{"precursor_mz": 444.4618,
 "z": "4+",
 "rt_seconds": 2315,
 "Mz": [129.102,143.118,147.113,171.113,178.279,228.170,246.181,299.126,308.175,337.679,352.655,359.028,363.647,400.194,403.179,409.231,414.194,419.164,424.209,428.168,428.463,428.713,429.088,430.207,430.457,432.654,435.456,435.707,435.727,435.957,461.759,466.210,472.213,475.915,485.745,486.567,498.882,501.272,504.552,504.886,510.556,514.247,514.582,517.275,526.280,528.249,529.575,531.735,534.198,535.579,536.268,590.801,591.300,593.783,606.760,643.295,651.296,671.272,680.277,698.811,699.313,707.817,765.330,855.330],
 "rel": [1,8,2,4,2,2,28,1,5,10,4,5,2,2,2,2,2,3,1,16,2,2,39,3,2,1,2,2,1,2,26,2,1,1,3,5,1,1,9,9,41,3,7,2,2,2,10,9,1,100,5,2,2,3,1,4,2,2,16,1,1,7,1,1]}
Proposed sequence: GLM[Oxidation]RDDTLHETEDVK (0.99)
Mods: oxidation on M3
Formula: C72H119N21O29S
Error: -1.3 ppm
Explained intensity: 54%
Backbone bonds with an ion: 13 of 14
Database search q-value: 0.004
From protein: Cytochrome b-c1 complex subunit 7 (Uqcrb, Q9D855)
Position in protein: 31-45
Protein's organism: Mus musculus
Measured neutral mass: 1773.818 Da
Termini: one end was not made by the enzyme
Order taken from the database: L8-H9
Ions assigned: 129.102 [y1-H2O], 143.118 [a2], 147.113 [y1], 171.113 [b2], 228.170 [y2-H2O], 246.181 [y2], 352.655 [b6^2], 403.179 [b7^2], 428.463 [p-CH4SO^4], 428.713 [p-CH4SO^4+i], 430.207 [y14^4], 430.457 [y14^4+i], 472.213 [b12^3], 485.745 [y8^2], 486.567 [y12^3], 510.556 [b13^3], 528.249 [b9^2], 534.198 [int. M[Oxidation]RDD], 535.579 [y13^3], 536.268 [y9^2], 591.300 [y5], 593.783 [y10^2], 643.295 [b11^2], 651.296 [y11^2], 698.811 [b12-H2O^2], 699.313 [b12-H2O^2+i], 707.817 [b12^2], 765.330 [b13^2]

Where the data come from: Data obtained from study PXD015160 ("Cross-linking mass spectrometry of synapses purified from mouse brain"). The sample material stems from Mus musculus. Recorded for this sample: material: hippocampal synaptosomes; treatment: DSSO cross-linking. Protease used: trypsin. Fragment spectra were generated by CID and measured on LTQ Orbitrap.